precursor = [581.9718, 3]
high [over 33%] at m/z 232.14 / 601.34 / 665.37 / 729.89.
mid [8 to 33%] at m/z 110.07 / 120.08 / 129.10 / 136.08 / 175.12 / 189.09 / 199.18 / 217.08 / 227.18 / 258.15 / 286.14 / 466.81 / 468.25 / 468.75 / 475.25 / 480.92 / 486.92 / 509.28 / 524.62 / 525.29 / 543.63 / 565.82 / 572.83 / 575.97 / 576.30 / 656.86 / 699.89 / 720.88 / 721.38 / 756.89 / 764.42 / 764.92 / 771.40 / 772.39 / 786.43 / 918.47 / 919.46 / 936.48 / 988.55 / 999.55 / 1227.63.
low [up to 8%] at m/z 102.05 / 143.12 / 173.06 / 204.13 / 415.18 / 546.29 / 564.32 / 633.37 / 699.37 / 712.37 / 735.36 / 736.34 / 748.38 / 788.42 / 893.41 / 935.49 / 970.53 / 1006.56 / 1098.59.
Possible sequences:
1. DGLEQALKEREKDGR - 99%
PTMs: none
Elemental formula: C71H122N24O27
Precursor mass error: +1.4 ppm
Measured neutral mass: 1742.894 Da
Order not fixed by the main ion series: K8-K12
Fragment matches: y12^2+ 729.89, y11^2+ 665.37, y2 232.14, y10^2+ 601.34, precursor-NH3^3+ 576.30, y14^3+ 543.63, y9^2+ 565.82, y12-NH3^2+ 721.38, b3 286.14, precursor-H2O^3+ 575.97, y11-NH3^2+ 656.86, y12-H2O^2+ 720.88, b13^2+ 756.89, y1 175.12, y13^2+ 786.43, y8^2+ 509.28, y12^3+ 486.92, y13^3+ 524.62, a3 258.15, b12^2+ 699.37, b2 173.06, b4 415.18, imm(E) 102.05

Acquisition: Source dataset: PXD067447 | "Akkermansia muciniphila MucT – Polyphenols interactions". The sample was prepared from Akkermansia muciniphila ATCC BAA-835. Recorded for this sample: strain: MucT (ATCC BAA-835); material: cells; medium: basal medium; treatment: vehicle control; time: 21 h. enzyme=trypsin. Fragmentation was carried out by HCD, with Orbitrap Exploris 480 as the instrument.